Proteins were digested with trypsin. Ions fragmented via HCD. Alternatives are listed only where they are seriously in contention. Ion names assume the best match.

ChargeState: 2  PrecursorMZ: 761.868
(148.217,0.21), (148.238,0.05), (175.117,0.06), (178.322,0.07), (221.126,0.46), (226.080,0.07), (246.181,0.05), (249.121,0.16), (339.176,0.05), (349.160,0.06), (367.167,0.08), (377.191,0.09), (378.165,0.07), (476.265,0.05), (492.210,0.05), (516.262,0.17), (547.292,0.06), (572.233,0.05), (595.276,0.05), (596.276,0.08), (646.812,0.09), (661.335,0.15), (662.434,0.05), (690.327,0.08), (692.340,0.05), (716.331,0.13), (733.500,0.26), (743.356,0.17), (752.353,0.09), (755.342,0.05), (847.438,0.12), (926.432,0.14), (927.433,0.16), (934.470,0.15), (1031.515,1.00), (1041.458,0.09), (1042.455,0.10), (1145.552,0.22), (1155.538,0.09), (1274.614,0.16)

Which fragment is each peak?
175.12 (y1), 221.13 (a2), 249.12 (b2), 377.19 (y3), 378.17 (b3), 476.27 (y4), 492.21 (b4), 516.26 (y10++), 547.29 (y5), 572.23 (b5-NH3), 661.34 (y6), 847.44 (y8), 934.47 (y9), 1031.52 (y10), 1145.55 (y11), 1274.61 (y12)

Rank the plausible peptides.
#1 TFENPSSVNAVMAR, near certain, 99%

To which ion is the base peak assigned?
That's y10 at m/z 1031.515, in other words the last 10 residues (PSSVNAVMAR), charge 1+.

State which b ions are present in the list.
b2, b3 and b4.

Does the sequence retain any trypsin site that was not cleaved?
No, none.